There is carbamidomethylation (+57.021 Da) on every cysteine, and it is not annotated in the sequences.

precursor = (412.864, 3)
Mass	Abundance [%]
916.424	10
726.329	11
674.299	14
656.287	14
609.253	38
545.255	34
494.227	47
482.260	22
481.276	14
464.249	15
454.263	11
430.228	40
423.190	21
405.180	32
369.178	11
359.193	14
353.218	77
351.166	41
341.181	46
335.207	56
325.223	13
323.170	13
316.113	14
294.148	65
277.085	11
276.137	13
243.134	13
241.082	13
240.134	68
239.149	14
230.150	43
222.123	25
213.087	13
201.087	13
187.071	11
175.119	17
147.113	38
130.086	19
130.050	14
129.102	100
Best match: QKLEEDAEM(+15.99)K, high
Calculated monoisotopic mass: 1235.5704 Da
Bonds covered: 5 of 9
Protein match: Lupus La protein (SSB, P05455)
Observed mass: 1235.570 Da
Fragment annotation:
129.102 → y1-H2O
353.218 → b3-NH3
240.134 → b2-NH3
294.148 → y2
494.227 → y4
230.150 → y2-CH4SO
430.228 → y4-CH4SO
609.253 → y5
147.113 → y1
545.255 → y5-CH4SO
405.180 → y3-H2O
482.260 → b4-NH3
423.190 → y3
130.086 → y1-NH3
674.299 → y6-CH4SO
239.149 → b2-H2O
481.276 → b4-H2O
359.193 → y3-CH4SO
316.113 → int EDA
243.134 → int LE
276.137 → y2-H2O
201.087 → int AE
726.329 → b6-NH3
187.071 → int DA
277.085 → int EM(+15.99)
916.424 → y8-CH4SO

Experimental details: organism=Homo sapiens. Sample details: clinical group: histologically normal; time: adult; material: kidney; extract: SDS-PAGE gel protein fractionation; method: gel fractionation, LTQ Orbitrap Elite; fraction: 22. Digest: trypsin. Method used for fragmentation: HCD.